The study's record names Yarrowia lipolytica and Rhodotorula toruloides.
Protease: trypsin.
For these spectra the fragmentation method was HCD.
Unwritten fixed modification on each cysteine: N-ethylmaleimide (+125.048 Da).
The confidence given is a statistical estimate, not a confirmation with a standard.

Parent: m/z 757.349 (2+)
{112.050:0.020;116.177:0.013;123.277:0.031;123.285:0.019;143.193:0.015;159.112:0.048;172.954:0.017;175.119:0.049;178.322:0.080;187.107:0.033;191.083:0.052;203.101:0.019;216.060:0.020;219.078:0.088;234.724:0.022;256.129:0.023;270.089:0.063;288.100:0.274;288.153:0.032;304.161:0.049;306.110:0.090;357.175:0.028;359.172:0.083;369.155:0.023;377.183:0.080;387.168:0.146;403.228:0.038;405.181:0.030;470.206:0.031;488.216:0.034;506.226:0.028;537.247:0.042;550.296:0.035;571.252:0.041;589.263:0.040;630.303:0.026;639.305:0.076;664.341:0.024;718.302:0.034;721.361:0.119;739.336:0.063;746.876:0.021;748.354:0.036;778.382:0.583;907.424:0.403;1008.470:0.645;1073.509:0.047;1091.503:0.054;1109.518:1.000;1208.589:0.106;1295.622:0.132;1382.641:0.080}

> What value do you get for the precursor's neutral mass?
Neutral mass = 2 × (m/z − 1.00728) = 1512.683 Da.

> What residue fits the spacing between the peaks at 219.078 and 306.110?
The separation is 87.032, consistent with serine (S) at residue mass 87.032.

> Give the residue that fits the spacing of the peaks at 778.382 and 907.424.
The separation is 129.042, consistent with glutamate (E) at residue mass 129.043.

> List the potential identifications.
  MSSVTTEGGNFVER (prob. 0.99)

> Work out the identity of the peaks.
y(1) at 175.119, y(2) at 304.161, y(3) at 403.228, y(4) at 550.296, y(5) at 664.341, y(6) at 721.361, y(7) at 778.382, y(8) at 907.424, y(9) at 1008.470, y(10) at 1109.518, y(11) at 1208.589, y(12) at 1295.622, y(13) at 1382.641, b(2) at 219.078, b(3) at 306.110, b(4) at 405.181, b(5) at 506.226, y(10)-H2O at 1091.503, y(12)-H2O(2+) at 639.305, b(3)-H2O at 288.100, b(4)-H2O at 387.168, b(5)-H2O at 488.216, b(6)-H2O at 589.263, b(7)-H2O at 718.302, a(2) at 191.083, a(4) at 377.183, int(SV-CO) at 159.112, int(SV) at 187.107, int(TT) at 203.101, int(SVT) at 288.153

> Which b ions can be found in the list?
b2, b3, b4 and b5.